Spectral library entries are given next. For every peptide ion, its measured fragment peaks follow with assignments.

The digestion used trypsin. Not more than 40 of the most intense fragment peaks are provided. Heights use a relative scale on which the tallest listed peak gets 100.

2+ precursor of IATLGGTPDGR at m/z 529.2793
198.070	3	?
226.115	4	?
253.089	5	?
268.158	5	b3-H2O
286.167	7	?
286.174	6	b3
366.169	15	?
367.180	3	?
371.259	6	a4
377.688	3	y8-H2O(2+)
381.243	9	b4-H2O
399.253	3	b4
427.191	7	y4-NH3
430.287	5	?
437.736	13	?
444.215	11	y4
520.786	4	?
578.293	3	?
579.293	4	?
596.331	3	b7-H2O
602.281	19	y6
629.338	6	?
641.288	11	y7-H2O
646.351	7	?
659.304	100	y7
691.375	10	?
743.359	10	?
761.383	8	?
772.387	26	y8
802.462	4	?
804.463	6	?
856.450	6	?
873.438	19	y9
873.457	13	?
884.480	3	?
902.493	3	?
944.479	5	y10
987.553	10	?
1039.540	18	?
1056.500	6	?
Confidence: 99%

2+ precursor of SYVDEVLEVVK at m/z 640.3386
223.102	24	?
251.096	18	?
253.104	5	?
264.142	6	?
272.385	4	?
334.135	5	?
342.196	7	?
344.139	4	?
345.242	9	?
450.238	4	?
474.290	9	y4
475.287	7	?
477.150	4	?
528.291	5	?
532.306	5	?
556.288	6	?
563.297	4	?
586.267	9	?
587.374	35	y5
594.144	5	?
594.240	8	b5
596.820	7	y10(2+)
608.330	4	?
631.333	4	p-H2O(2+)
657.340	5	?
660.364	4	?
660.869	4	?
685.338	18	?
686.444	12	y6
687.441	13	?
784.401	8	?
786.409	4	?
815.481	32	y7
840.471	6	?
848.935	4	?
858.394	5	?
930.512	89	y8
1029.570	25	?
1029.581	100	y9
1278.671	19	?
Confidence: 99%

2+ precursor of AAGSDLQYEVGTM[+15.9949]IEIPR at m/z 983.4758
224.138	1	?
272.158	4	?
272.167	9	y2
384.153	1	b5-H2O
385.256	3	y3
386.251	2	?
402.159	2	b5
444.208	2	int SDLQ
469.241	1	?
487.244	2	?
497.232	1	b6-H2O
498.234	1	?
514.291	6	y4
515.240	7	b6
625.272	6	?
627.380	5	y5
643.299	10	b7
647.306	1	?
735.325	1	?
774.417	3	y6
788.352	3	b8-H2O
793.346	1	?
806.360	5	b8
868.478	1	?
875.467	3	y7
911.925	1	?
932.484	13	y8
935.403	6	b9
935.425	1	?
986.500	1	?
1031.550	6	y9
1034.474	4	b10
1160.600	2	y10
1323.687	2	y11
1825.878	4	?
1901.959	2	?
1948.912	4	?
1950.976	2	?
1965.849	7	?
1965.954	100	p
Confidence: 99%